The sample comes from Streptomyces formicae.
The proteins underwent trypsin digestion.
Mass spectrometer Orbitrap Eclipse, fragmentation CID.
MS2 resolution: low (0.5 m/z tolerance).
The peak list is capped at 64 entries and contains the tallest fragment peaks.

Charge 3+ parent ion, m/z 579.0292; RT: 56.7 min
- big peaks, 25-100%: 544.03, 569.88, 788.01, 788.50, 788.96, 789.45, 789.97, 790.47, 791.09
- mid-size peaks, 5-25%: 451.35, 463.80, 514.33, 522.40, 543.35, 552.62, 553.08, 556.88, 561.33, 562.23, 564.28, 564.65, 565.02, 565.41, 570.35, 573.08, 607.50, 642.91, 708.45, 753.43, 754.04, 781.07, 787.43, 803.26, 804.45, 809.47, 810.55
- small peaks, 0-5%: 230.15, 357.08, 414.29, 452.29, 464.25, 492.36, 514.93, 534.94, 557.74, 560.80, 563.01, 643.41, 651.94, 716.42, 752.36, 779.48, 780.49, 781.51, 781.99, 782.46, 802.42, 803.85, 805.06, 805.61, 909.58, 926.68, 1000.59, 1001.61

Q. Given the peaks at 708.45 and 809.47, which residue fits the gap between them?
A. That is a gap of 101.02, so it matches threonine (T) (residue mass 101.05).

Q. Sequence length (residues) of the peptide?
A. Number of residues: 11.

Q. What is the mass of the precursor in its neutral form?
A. 1734.066 Da. Working: subtract the proton mass 1.00728 from the m/z, then multiply by 3.

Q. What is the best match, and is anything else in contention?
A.
#1 (+304.21)-LRGPVVTEGAK(+304.21) (0.99)

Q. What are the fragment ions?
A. b5^2 = 414.29, y1 = 451.35, y1 M+1 = 452.29, b6^2 = 463.80, b7^2 = 514.33, y2 = 522.40, y8-H2O^2 = 544.03, y8^2 = 553.08, y3-H2O = 561.33, b8-H2O^2 = 569.88, b9^2 = 607.50, b10^2 = 642.91, y4 = 708.45, y5 = 809.47, b6 = 926.68

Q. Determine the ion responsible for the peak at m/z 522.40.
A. m/z 522.40, ion y2, the last 2 residues (AK), charge 1+.

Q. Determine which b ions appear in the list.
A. b5, b6, b7, b9 and b10.